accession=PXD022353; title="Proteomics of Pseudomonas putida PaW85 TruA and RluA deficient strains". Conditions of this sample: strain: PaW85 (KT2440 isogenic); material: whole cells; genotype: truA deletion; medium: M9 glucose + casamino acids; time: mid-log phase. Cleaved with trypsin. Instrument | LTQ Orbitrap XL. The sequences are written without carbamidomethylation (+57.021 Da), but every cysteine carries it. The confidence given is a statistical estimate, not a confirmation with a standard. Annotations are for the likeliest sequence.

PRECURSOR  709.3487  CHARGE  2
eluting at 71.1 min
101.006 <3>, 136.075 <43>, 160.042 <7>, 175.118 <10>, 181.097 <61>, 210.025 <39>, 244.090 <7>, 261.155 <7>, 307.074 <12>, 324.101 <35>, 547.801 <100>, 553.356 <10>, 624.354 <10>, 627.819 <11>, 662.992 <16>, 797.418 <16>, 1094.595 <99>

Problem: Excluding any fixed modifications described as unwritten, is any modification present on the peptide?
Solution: None to report.

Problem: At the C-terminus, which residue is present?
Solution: R, that is, arginine.

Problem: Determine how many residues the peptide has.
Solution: A total of 11 residues.

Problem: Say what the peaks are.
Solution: immonium Y = 136.075 | y1 = 175.118 | b2 = 324.101 | y9^2 = 547.801 | y4 = 553.356 | y10^2 = 627.819 | y6 = 797.418 | y9 = 1094.595

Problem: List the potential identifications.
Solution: YCPSIEDKIHR
Confidence: very high

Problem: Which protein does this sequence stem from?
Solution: tRNA uridine 5-carboxymethylaminomethyl modification enzyme MnmG (mnmG, Q88RW8), residues 277 to 287.

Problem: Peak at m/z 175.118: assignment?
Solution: m/z 175.118 is due to y1, that is, the last residue (R), charge 1+.

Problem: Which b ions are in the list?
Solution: b2.

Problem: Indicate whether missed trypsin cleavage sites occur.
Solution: The enzyme failed to cut after K8, giving a count of 1.